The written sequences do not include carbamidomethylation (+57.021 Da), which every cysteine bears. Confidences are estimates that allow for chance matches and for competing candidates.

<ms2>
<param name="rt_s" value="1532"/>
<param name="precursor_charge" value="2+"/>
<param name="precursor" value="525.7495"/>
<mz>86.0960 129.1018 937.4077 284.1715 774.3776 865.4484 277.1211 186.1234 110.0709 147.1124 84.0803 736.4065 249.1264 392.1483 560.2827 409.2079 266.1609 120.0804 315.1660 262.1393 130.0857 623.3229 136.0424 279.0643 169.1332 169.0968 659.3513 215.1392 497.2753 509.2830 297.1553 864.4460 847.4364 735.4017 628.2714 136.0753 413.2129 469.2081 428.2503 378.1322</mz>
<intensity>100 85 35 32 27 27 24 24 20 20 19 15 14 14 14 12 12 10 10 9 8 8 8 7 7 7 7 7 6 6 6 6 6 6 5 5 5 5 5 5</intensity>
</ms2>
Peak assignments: y1 147.1124, y2 284.1715, y3 413.2129, y4 560.2827, y5 659.3513, y6 774.3776, y7 937.4077, y7²⁺ 469.2081, b2 277.1211, b3 392.1483, y1-H2O 129.1018, y1-NH3 130.0857, y2-H2O 266.1609, a2 249.1264, internal M[+31.9898]D 279.0643, internal M[+31.9898]DV 378.1322, immonium K-NH3 84.0803, immonium L/I 86.0960, immonium H 110.0709, immonium F 120.0804
Matches:
1) IM[+31.9898]DVFEHK (good)
Elemental formula: C46H71N11O15S
Calculated mass: 1049.4852 Da
Mass error: -0.7 ppm
Share of listed intensity explained: 72%
Bonds covered: 7 of 7
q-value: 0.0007
Order not shown by the fragments: none

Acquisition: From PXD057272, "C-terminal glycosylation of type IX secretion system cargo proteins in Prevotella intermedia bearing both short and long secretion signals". Sample organism: Prevotella intermedia ATCC 25611 = DSM 20706. Sample conditions: strain: ATCC 25611; medium: brain-heart infusion and tryptic soy broth with hemin, vitamin K and cysteine; time: 24 h growth. The peptides come from proteins digested with trypsin. The data come from Orbitrap Fusion Lumos.